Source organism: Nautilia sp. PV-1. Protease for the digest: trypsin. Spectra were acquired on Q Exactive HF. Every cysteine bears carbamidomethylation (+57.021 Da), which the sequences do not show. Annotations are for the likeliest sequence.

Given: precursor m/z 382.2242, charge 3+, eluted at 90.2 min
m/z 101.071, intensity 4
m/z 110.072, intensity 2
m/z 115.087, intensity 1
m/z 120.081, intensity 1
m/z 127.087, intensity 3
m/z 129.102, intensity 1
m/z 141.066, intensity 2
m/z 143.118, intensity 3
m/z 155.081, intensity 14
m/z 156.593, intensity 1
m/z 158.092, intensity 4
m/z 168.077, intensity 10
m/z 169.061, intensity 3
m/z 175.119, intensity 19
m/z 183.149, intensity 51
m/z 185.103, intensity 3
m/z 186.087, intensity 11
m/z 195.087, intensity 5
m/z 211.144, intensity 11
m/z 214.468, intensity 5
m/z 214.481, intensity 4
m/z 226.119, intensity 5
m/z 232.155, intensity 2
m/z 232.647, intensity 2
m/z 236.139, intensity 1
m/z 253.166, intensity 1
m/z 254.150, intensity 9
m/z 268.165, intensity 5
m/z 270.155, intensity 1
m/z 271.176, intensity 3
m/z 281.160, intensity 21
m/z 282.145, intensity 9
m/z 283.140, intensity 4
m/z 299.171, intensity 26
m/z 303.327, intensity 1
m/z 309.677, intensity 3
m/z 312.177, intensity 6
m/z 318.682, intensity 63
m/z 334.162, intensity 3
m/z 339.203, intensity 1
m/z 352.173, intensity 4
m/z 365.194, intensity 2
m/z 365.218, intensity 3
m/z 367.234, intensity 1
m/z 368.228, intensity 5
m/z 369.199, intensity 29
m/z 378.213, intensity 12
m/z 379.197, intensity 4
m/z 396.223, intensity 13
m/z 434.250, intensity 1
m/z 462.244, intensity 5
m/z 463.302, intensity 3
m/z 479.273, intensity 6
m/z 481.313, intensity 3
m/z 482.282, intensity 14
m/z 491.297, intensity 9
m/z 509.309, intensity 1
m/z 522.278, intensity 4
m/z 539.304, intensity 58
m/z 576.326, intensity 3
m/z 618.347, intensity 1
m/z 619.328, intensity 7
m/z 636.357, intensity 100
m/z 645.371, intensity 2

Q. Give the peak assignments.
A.
y1+ 175.119
y2+ 312.177
y2++ 156.593
y3+ 369.199
y3++ 185.103
y4+ 482.282
y5+ 539.304
y5++ 270.155
y6+ 636.357
y6++ 318.682
b2+ 186.087
b3+ 299.171
b4+ 396.223
b5+ 509.309
y3-NH3+ 352.173
y5-NH3+ 522.278
y6-NH3+ 619.328
b2-H2O+ 168.077
b2-NH3+ 169.061
b3-H2O+ 281.160
b3-NH3+ 282.145
b4-H2O+ 378.213
b4-NH3+ 379.197
b5-H2O+ 491.297
b7-H2O+ 645.371
a1+ 101.071
a2+ 158.092
a3+ 271.176
a4+ 368.228
a5+ 481.313
int. PG-CO 127.087
int. PG 155.081
int. IP-CO 183.149
int. GH 195.087
int. IP 211.144
int. GIP 268.165
int. GIGH 365.194
int. PIPG 365.218
int. PGIGH 462.244
Imm-H 110.072

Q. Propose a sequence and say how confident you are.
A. QGIPIPGIGHR, 0.99